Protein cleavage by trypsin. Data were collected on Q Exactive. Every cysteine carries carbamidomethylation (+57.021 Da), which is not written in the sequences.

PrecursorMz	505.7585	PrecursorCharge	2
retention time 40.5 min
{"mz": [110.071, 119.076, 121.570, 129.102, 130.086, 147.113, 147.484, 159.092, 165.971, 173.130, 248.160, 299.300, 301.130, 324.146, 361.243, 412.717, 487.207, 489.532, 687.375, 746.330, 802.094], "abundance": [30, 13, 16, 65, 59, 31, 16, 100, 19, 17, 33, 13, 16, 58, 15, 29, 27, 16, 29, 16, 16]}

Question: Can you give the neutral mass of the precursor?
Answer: Applying (m/z − 1.00728) × 2 yields 1009.502 Da.

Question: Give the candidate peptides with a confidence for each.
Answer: WHYYITK
Confidence: 0.99

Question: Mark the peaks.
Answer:
110.071 imm. H
129.102 y1-18
130.086 y1-17
147.113 y1
159.092 imm. W
248.160 y2
301.130 int. HY
324.146 b2
361.243 y3
412.717 y6(2+)
487.207 b3
687.375 y5

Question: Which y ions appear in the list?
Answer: y1, y2, y3, y5 and y6.